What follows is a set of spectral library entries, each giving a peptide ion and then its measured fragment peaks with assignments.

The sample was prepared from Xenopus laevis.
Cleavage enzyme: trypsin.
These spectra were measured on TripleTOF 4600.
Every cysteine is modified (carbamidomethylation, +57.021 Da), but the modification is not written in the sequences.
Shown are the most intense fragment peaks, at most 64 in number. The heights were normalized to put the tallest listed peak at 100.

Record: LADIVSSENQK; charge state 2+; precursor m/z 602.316
• (257.18 8.7)
• (300.16 85.6) (b3)
• (355.15 15.0)
• (373.17 8.6)
• (385.24 44.7) (a4)
• (399.22 24.5) (int. ADIV)
• (413.25 13.7) (b4)
• (435.21 6.5)
• (466.30 7.9)
• (484.27 16.0)
• (500.27 10.8)
• (512.30 19.5) (b5)
• (546.23 8.6)
• (575.27 6.5)
• (584.26 7.9)
• (599.34 8.6) (b6)
• (605.29 31.7) (y5)
• (630.30 5.8)
• (692.33 100.0) (y6)
• (720.36 5.8)
• (724.32 5.8)
• (757.35 8.6)
• (759.36 5.8)
• (774.37 5.8) (y7-NH3)
• (791.39 79.2) (y7)
• (795.11 5.8)
• (811.44 5.8)
• (817.38 11.6)
• (904.47 18.7) (y8)
• (905.44 5.8)
• (1002.49 5.8)
• (1019.51 69.5) (y9)
• (1090.57 20.1)
• (1204.62 8.0)
• (1347.66 9.7)
• (1562.77 5.8)
• (1653.78 6.8)
Probability correct: 99%

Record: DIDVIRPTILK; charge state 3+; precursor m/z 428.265
• (202.13 2.0)
• (229.12 4.0) (b2)
• (260.20 1.8) (y2)
• (393.23 1.1)
• (416.59 1.4)
• (500.28 1.3)
• (553.39 1.1)
• (571.38 2.0) (y5)
• (581.39 1.7)
• (682.41 3.3)
• (751.50 1.3)
• (767.48 5.5)
• (793.53 1.5)
• (795.48 14.2)
• (840.57 6.4) (y7)
• (840.58 2.0)
• (880.57 4.8)
• (908.55 11.4)
• (939.64 11.0) (y8)
• (1036.64 1.3) (y9-H2O)
• (1054.67 100.0) (y9)
• (1167.73 1.3) (y10)
• (1177.75 2.4)
Probability correct: 99%

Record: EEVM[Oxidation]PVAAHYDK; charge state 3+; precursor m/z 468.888
• (213.09 4.0)
• (230.08 3.5)
• (231.10 4.6) (a2)
• (241.08 6.4) (b2-H2O)
• (245.10 2.3) (int. M[Oxidation]P)
• (247.11 5.2) (int. VM[Oxidation])
• (259.10 5.4) (b2)
• (262.13 5.3) (y2)
• (268.16 2.3)
• (280.14 7.6) (int. AAH)
• (281.64 3.6) (y4²⁺)
• (294.14 5.8)
• (296.15 2.2)
• (301.14 3.9)
• (312.15 12.2)
• (340.15 30.9) (b3-H2O)
• (395.20 6.6)
• (415.22 2.8)
• (416.17 2.3)
• (425.20 9.5) (y3)
• (434.16 3.3)
• (443.20 2.3)
• (444.21 2.5)
• (457.22 2.8)
• (476.27 2.3)
• (487.19 23.5) (b4-H2O)
• (487.22 2.2)
• (515.25 3.6) (y9-H2O²⁺)
• (542.28 1.7)
• (544.26 2.5) (y4-H2O)
• (558.25 4.6)
• (562.26 11.5) (y4)
• (633.31 9.8) (y5)
• (639.34 2.8)
• (657.31 2.9)
• (677.39 2.3)
• (683.33 2.5) (b6-H2O)
• (686.34 2.7) (y6-H2O)
• (691.35 1.5)
• (704.34 58.4) (y6)
• (733.39 3.7)
• (754.37 6.1)
• (754.38 2.2)
• (761.39 2.3)
• (772.37 2.8) (b7)
• (785.42 1.6)
• (786.38 1.6) (y7-NH3)
• (803.42 10.7) (y7)
• (813.41 2.7)
• (838.38 2.8)
• (838.40 1.1)
• (897.54 3.5)
• (900.46 100.0) (y8)
• (900.47 30.1)
• (938.46 4.2)
• (983.50 10.9) (y9-CH4SO)
• (1047.51 23.1) (y9)
• (1082.57 5.2) (y10-CH4SO)
• (1146.57 24.0) (y10)
• (1176.55 3.2)
• (1194.55 2.3) (b11-CH4SO)
• (1322.65 23.4)
• (1386.66 16.5)
Probability correct: 99%

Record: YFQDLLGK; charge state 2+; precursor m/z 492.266
• (204.13 10.4) (y2)
• (214.12 5.6)
• (244.10 10.4) (int. QD)
• (276.14 11.7)
• (282.12 5.9)
• (283.14 74.0) (a2)
• (311.15 19.5)
• (317.22 11.7) (y3)
• (318.18 6.9)
• (339.17 6.5)
• (340.12 7.8)
• (342.16 6.9)
• (357.18 20.8) (int. QDL)
• (391.17 10.4) (int. FQD)
• (418.26 5.5)
• (424.27 7.8)
• (430.30 15.6) (y4)
• (439.21 5.2)
• (459.21 6.8)
• (470.27 9.1)
• (476.24 5.2)
• (484.26 7.7)
• (504.24 5.2)
• (505.25 7.8)
• (510.27 5.2)
• (527.28 6.5)
• (545.33 29.9) (y5)
• (554.25 6.5)
• (588.34 6.5)
• (617.35 3.9)
• (639.34 3.9)
• (655.38 14.3) (y6-H2O)
• (656.37 48.0) (y6-NH3)
• (667.33 5.5)
• (673.35 6.5)
• (673.39 100.0) (y6)
• (682.41 4.2)
• (684.38 3.9)
• (725.48 10.4)
• (726.47 22.4)
• (793.30 6.5)
• (803.41 6.9) (y7-NH3)
• (820.47 62.4) (y7)
• (830.46 2.6)
• (831.38 4.2)
• (853.55 2.6)
• (855.63 2.9)
• (895.31 7.2)
• (900.44 2.6)
• (970.61 9.1)
• (971.51 3.3)
• (983.53 53.3) (p)
• (1084.66 6.5)
• (1123.60 5.7)
• (1197.66 17.1)
• (1291.78 4.4)
Probability correct: 99%

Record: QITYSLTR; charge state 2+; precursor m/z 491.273
• (214.16 13.3)
• (215.14 4.4) (int. IT)
• (224.14 3.2)
• (225.13 3.2)
• (237.13 6.3)
• (242.15 5.6) (b2)
• (249.17 3.8)
• (259.14 5.7) (y2-NH3)
• (276.17 5.4) (y2)
• (325.17 2.9)
• (326.17 9.5) (b3-NH3)
• (347.19 2.5)
• (389.25 9.2) (y3)
• (416.18 2.5)
• (443.22 3.8)
• (447.23 2.8)
• (458.27 2.5) (y4-H2O)
• (471.22 3.8)
• (476.28 59.8) (y4)
• (577.28 3.2)
• (615.44 2.3)
• (622.32 4.1) (y5-NH3)
• (639.35 47.0) (y5)
• (696.38 4.0)
• (722.38 3.8) (y6-H2O)
• (740.38 4.1)
• (740.40 100.0) (y6)
• (818.46 1.9)
• (835.50 1.3)
• (838.43 1.3)
• (853.47 4.7) (y7)
• (853.49 4.6)
• (878.49 1.3)
• (895.41 1.3)
• (945.55 8.2)
• (963.53 72.8)
• (982.55 8.4)
• (1272.62 2.1)
• (1482.78 2.9)
• (1645.83 2.7)
• (1646.86 2.8)
Probability correct: 99%